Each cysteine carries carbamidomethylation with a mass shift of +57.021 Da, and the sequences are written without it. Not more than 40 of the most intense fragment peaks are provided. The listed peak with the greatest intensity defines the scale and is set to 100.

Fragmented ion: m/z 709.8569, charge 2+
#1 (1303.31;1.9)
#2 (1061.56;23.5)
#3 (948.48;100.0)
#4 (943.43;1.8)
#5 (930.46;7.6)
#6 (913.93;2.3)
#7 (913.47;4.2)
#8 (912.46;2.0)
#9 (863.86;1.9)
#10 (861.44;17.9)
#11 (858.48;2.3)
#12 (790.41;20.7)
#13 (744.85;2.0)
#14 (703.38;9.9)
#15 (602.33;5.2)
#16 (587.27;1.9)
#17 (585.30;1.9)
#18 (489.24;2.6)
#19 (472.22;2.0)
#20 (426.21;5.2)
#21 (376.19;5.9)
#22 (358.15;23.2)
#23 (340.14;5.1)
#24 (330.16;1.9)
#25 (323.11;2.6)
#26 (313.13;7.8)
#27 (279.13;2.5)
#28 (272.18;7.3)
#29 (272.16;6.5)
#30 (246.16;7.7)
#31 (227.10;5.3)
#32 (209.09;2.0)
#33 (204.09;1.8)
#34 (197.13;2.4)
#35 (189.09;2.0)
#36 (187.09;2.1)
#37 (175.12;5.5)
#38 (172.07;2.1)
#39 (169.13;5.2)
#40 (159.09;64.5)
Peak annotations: 175.12: y1 +R, 246.16: y2 +A, 489.24: y4 +NE, 602.33: y5 +I, 703.38: y6 +T, 790.41: y7 +S, 861.44: y8 +A, 948.48: y9 +S, 1061.56: y10 +I, 172.07: b2 +GN, 358.15: b3 +W, 930.46: b9, 472.22: y4-NH3, 585.30: y5-NH3, 340.14: b3-H2O, 912.46: b9-H2O, 330.16: a3, 189.09: internal-ST, 272.16: internal-ISA, 159.09: immonium W
Ranking:
- GNWISASTINEAR, 99%
Calculated monoisotopic mass: 1417.6950 Da
Precursor error: +3.0 ppm
Share of listed intensity explained: 82%
From protein: Programmed cell death protein 4 (Pdcd4, Q61823)
Taxon: Mus musculus
Order taken from the database: G1-N2, N10-E11

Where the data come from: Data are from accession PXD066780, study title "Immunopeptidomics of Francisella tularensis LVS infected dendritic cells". The study identifies MHC class II peptides from Francisella tularensis presented by mouse bone marrow-derived dendritic cells infected with the LVS strain or its dsbA deletion mutant, with lipopolysaccharide-stimulated uninfected cells as controls. It also compares the proteomes of in vitro cultured LVS and LVS dsbA mutant bacteria by label-free quantitation. Prep note: protease digestion skipped. The instrument used was Q Exactive.